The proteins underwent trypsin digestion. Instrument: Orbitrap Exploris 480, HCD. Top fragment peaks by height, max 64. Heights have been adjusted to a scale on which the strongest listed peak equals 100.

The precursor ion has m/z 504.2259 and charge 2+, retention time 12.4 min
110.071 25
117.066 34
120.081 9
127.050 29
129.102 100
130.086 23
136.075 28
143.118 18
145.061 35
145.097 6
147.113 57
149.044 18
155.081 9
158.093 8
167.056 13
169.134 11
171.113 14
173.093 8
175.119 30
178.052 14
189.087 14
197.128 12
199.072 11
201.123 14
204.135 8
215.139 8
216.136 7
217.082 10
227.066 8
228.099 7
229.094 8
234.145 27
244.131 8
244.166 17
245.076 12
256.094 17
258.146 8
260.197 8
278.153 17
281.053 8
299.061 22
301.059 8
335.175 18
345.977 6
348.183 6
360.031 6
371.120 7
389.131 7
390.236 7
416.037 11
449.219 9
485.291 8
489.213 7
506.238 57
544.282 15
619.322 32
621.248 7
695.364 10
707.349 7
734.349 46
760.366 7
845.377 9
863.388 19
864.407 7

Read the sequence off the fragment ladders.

The precursor's neutral mass is 1006.437 Da, given m/z 504.2259 and charge 2+.

y series, read from the C-terminus, starting from water plus a proton (19.018):
y1 147.113: +128.095 = K
y2 278.153: +131.040 = M
y3 335.175: +57.022 = G
y4 449.219: +114.044 = N
y5 506.238: +57.019 = G
y6 619.322: +113.084 = L/I
y7 734.349: +115.027 = D
y8 863.388: +129.039 = E
The gap from the last y ion to the whole peptide (MH+) is 144.06, which corresponds to a gap that could be G + S

From a start of one proton (1.007), the b ions read from the N-terminal end:
b2 145.061: +144.054 = a gap that could be G + S
b4 389.131: +244.070 = a gap that could be D + E, or M(+15.99) + P

Combined: {144.054}EDLGNGMK. These steps give only the mass of each gap. L = Leu or Ile.

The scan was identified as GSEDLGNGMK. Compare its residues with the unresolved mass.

The gap of 144.054 is GS, calculated 144.053.
Whole peptide: calculated 1006.439 Da, measured 1006.437.

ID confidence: almost certain, 99%
Fragment assignments:
y1 147.113
y2 278.153
y3 335.175
y4 449.219
y5 506.238
y6 619.322
y7 734.349
y8 863.388
b2 145.061
b4 389.131
y1-H2O 129.102
y1-NH3 130.086
y5-NH3 489.213
y8-H2O 845.377
b2-H2O 127.050
b3-H2O 256.094
b4-H2O 371.120
a2 117.066
internal LG-CO 143.118
internal LG 171.113
internal SE-CO 189.087
internal SE-H2O 199.072
internal SE 217.082
internal ED-H2O 227.066
internal GNG 229.094
internal ED 245.076